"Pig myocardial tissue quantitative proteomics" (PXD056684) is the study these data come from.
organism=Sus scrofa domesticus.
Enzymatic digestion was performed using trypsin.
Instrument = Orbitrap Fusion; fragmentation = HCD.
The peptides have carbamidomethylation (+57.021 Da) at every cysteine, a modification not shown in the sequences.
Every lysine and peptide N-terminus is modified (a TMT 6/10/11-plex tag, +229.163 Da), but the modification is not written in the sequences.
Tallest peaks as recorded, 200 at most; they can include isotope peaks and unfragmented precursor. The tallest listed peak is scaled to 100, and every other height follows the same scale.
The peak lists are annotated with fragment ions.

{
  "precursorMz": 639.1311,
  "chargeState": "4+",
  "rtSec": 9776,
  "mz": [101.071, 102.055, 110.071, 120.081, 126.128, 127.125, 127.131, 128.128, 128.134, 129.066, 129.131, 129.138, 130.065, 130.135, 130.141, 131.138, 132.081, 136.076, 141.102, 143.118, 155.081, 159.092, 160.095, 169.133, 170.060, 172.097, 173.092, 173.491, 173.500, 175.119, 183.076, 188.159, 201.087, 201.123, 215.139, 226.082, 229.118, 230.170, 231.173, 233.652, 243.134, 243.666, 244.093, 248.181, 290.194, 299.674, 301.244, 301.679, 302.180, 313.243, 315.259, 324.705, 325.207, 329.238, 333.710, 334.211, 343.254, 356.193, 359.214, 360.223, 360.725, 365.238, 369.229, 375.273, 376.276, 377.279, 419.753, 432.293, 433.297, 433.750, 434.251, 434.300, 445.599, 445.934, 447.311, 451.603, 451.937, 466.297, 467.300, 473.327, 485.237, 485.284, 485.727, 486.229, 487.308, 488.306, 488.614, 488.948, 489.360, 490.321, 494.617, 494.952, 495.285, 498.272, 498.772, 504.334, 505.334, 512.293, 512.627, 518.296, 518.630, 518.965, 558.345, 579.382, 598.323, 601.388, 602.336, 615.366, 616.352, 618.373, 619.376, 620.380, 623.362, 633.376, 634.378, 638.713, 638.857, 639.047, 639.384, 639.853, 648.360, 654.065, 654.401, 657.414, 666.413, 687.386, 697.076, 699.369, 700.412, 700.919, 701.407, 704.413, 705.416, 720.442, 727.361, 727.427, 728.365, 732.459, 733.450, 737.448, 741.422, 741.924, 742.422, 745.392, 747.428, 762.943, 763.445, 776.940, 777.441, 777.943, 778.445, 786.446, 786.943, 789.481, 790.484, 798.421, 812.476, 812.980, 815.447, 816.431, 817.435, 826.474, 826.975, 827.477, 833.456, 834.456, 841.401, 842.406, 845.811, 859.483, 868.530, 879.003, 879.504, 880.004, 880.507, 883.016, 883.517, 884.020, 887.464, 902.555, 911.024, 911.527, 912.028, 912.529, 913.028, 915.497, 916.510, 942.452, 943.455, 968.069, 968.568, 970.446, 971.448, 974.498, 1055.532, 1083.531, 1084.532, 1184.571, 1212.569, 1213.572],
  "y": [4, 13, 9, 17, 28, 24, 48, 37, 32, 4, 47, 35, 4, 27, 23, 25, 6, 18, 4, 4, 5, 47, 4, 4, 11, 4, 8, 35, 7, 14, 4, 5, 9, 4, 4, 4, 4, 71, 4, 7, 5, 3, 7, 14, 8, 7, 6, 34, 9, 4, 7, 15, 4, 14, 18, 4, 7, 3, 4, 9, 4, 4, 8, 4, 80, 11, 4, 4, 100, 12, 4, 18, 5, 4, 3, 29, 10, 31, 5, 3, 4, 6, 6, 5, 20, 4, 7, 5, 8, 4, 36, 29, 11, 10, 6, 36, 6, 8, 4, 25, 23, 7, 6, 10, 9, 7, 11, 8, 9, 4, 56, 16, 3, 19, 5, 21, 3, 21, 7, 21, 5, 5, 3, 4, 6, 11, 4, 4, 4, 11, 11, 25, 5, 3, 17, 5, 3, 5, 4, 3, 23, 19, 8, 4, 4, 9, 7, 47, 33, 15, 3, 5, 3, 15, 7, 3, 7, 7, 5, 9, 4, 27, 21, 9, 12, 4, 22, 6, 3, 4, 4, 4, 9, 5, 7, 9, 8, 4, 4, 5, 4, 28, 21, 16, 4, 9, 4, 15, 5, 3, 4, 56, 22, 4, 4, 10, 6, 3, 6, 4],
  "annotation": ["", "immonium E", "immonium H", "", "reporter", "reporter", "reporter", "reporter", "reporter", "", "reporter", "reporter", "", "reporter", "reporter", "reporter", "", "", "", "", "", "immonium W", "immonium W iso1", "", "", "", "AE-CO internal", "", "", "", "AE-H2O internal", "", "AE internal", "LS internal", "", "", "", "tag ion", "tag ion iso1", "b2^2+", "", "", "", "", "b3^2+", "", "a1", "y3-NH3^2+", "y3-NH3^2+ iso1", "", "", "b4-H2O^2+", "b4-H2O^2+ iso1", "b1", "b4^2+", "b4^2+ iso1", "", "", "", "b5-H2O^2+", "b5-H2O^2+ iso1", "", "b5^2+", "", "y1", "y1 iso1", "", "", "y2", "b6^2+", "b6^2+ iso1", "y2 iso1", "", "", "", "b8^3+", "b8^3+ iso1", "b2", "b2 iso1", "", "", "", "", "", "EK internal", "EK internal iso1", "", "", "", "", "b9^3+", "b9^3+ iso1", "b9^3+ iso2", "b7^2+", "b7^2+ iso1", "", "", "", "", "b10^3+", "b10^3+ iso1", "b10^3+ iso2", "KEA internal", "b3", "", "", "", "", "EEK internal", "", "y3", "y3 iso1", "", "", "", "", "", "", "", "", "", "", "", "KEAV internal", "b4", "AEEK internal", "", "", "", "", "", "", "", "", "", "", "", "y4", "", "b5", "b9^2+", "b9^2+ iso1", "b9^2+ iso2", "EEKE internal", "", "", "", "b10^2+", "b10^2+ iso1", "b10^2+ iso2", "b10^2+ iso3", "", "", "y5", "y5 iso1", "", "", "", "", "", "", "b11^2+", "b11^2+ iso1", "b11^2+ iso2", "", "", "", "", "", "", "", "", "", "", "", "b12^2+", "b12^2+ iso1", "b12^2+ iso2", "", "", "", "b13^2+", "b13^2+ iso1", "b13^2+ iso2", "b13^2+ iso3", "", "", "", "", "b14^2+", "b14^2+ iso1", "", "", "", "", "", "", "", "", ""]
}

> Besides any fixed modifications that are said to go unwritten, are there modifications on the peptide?
No modifications to list.

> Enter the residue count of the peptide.
17 residues long.

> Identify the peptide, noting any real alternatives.
VHLSAEEKEAVLGLWGK - confident, 99%

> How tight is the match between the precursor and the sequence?
The error is +0.7 ppm, given a calculated m/z of 639.1306.

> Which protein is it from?
Hemoglobin subunit beta (HBB, P02067), residues 2 to 18; the same sequence is also encoded elsewhere (other genes: 9).

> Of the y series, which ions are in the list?
y1, y2, y3, y4 and y5.

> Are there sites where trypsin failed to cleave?
1: after K8.